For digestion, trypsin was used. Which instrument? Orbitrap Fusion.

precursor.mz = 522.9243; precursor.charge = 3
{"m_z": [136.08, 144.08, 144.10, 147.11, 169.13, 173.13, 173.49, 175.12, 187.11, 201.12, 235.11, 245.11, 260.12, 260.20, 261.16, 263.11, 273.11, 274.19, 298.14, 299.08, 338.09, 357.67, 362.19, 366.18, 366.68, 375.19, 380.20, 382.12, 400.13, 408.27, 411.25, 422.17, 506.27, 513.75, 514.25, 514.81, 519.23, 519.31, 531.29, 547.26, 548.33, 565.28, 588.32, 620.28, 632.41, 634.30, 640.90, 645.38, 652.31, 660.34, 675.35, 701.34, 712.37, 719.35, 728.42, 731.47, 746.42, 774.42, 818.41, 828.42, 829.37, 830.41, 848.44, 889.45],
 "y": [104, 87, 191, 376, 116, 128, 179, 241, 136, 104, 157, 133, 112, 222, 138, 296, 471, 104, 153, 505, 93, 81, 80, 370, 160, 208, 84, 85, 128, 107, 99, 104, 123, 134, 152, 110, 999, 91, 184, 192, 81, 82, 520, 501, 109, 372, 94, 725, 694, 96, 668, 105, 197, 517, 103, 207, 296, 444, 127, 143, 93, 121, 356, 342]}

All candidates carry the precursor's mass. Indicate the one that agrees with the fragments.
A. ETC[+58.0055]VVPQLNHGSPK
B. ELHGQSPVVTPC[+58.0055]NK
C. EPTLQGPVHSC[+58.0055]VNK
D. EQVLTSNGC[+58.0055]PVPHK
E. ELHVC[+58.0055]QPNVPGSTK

B
Matched b and y ions: 2 for A, 13 for B, 3 for C, 2 for D and 3 for E.

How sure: near certain
Matched peaks:
147.11: y1+
260.12: y4++
261.16: y2+
362.19: b3-H2O+
366.18: b7-H2O++
366.68: b7-NH3++
375.19: b7++
380.20: b3+
422.17: y3+
519.23: y4+
565.28: b5+
620.28: y5+
634.30: b6-H2O+
652.31: b6+
701.34: y6-H2O+
719.35: y6+
818.41: y7+
848.44: b8+